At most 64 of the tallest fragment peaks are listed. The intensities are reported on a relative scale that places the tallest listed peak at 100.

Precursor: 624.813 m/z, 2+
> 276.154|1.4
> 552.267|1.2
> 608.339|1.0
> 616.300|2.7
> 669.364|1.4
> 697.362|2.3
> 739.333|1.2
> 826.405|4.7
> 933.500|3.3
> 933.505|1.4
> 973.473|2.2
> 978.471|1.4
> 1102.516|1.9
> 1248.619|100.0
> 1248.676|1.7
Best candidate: NRPSLEEFEK (90%)
PTMs: none
Chemical formula: C54H85N15O19
Backbone bonds with an ion: 5 of 9
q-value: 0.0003
From protein: beta-N-acetylhexosaminidase (Amuc_1032, B2UQX3)
Residues: 457-466
Taxon: Akkermansia muciniphila
Observed mass: 1247.611 Da
Peak annotations:
y2	276.154
y4	552.267
y8	978.471
b6	697.362
b7	826.405
b8	973.473
b9	1102.516
a6	669.364
precursor-NH3++	616.300
precursor	1248.619

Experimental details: Organism: Akkermansia muciniphila ATCC BAA-835. Experimental condition: strain: ATCC BAA-835; treatment: monoculture; medium: BHI base medium; material: cell pellet; time: 24 h. Digestion of the proteins employed trypsin. Instrument for these spectra: timsTOF Pro.